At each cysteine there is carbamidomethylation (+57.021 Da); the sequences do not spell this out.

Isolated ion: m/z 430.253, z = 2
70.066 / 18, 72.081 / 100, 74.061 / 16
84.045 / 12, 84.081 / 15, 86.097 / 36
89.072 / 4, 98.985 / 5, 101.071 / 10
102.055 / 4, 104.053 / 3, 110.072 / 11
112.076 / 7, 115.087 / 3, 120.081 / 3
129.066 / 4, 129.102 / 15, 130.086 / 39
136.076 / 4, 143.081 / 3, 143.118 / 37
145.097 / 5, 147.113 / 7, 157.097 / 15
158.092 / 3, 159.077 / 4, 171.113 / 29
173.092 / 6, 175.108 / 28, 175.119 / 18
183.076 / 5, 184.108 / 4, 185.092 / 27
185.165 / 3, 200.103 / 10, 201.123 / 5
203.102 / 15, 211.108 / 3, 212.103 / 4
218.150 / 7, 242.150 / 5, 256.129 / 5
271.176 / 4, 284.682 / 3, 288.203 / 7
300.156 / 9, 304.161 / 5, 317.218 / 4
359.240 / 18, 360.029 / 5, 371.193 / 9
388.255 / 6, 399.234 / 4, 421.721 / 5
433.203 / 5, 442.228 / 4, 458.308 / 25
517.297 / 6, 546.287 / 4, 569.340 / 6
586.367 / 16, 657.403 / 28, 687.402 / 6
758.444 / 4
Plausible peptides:
1) TTAQVALR - very high, 99%
PTMs: none; Elemental formula: C36H66N12O12; Calculated mass: 858.4923 Da; Explained intensity: 63%; Source protein: NADP-dependent oxidoreductase domain-containing protein (LOC115595426, A0A671V8K8); Species: Sparus aurata
Ion assignments:
- 175.119: y1
- 288.203: y2
- 359.240: y3
- 458.308: y4
- 586.367: y5
- 657.403: y6
- 758.444: y7
- 203.102: b2
- 158.092: y1-NH3
- 271.176: y2-NH3
- 569.340: y5-NH3
- 185.092: b2-H2O
- 256.129: b3-H2O
- 74.061: a1
- 175.108: a2
- 143.118: internal VA-CO
- 145.097: internal TA-CO
- 171.113: internal VA
- 173.092: internal TA
- 200.103: internal AQ
- 72.081: Imm-V
- 84.045: Imm-Q-NH3
- 86.097: Imm-L/I
- 101.071: Imm-Q

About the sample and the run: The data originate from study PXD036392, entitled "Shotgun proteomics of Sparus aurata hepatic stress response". The material is from Sparus aurata. Conditions of this sample: material: liver; trial: overcrowding; time: 54 days. Proteolytic enzyme: trypsin. The spectra were recorded on Q Exactive.